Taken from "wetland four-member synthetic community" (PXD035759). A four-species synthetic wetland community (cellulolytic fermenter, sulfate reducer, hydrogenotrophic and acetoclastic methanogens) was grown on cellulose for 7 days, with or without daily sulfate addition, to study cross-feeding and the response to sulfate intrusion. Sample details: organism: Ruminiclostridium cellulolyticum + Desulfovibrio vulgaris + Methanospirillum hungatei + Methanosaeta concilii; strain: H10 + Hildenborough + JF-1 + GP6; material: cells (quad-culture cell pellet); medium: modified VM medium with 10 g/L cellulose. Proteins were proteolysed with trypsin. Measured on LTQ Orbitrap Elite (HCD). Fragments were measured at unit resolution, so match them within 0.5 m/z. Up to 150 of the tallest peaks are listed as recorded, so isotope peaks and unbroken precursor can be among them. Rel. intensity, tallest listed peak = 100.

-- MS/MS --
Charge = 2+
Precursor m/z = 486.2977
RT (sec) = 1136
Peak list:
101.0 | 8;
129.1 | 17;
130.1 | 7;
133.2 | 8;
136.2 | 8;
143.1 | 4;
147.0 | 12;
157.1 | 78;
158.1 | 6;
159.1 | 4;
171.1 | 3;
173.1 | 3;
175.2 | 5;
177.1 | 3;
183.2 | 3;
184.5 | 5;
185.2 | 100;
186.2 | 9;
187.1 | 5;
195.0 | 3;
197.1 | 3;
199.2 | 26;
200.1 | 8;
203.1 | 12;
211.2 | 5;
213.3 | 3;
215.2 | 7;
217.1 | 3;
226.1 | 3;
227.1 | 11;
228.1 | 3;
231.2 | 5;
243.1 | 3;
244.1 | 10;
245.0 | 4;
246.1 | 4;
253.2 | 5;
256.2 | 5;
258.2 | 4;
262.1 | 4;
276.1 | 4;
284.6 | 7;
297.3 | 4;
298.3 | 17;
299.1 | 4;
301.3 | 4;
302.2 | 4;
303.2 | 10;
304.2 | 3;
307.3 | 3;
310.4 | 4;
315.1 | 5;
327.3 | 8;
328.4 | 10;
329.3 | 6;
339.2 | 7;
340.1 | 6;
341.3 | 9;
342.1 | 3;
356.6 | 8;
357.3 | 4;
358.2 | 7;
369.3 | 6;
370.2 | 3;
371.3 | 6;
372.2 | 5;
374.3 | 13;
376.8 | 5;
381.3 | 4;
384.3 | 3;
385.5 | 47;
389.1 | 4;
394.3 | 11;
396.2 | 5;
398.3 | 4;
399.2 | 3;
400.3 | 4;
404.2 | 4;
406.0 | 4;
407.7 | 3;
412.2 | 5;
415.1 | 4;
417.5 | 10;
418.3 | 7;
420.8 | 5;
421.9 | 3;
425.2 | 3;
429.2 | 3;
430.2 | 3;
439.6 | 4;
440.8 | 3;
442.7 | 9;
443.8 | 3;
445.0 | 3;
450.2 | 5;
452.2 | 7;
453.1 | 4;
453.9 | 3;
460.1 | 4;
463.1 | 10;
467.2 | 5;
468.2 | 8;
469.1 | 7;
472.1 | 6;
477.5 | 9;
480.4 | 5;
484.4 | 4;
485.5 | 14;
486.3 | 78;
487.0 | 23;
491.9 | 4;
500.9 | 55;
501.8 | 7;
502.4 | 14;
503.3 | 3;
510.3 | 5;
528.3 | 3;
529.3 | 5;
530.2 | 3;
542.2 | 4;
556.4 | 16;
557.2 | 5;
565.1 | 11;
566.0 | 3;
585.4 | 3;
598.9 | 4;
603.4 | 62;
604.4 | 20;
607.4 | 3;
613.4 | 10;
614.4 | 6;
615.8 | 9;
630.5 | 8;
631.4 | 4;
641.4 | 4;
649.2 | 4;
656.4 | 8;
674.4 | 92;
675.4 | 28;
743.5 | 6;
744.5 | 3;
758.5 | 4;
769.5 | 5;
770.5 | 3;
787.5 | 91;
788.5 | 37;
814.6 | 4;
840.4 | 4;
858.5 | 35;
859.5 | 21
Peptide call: LALATQAGVK (prob. 99%)
PTMs: none | Molecular formula: C43H78N12O13 | Theoretical neutral mass: 970.5811 Da | Error: -0.3 ppm | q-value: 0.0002 | Species: Ruminiclostridium cellulolyticum | Order not shown by the fragments: G8-V9
Labelled peaks: 147.0 -> y1, 303.2 -> y3, 374.3 -> y4, 502.4 -> y5, 603.4 -> y6, 674.4 -> y7, 787.5 -> y8, 394.3 -> y8^2, 858.5 -> y9, 185.2 -> b2, 298.3 -> b3, 369.3 -> b4, 129.1 -> y1-18, 585.4 -> y6-18, 656.4 -> y7-18, 769.5 -> y8-18, 157.1 -> a2, 341.3 -> a4, 477.5 -> prec-18^2, 503.3 -> y5 13C, 604.4 -> y6 13C, 675.4 -> y7 13C, 788.5 -> y8 13C, 859.5 -> y9 13C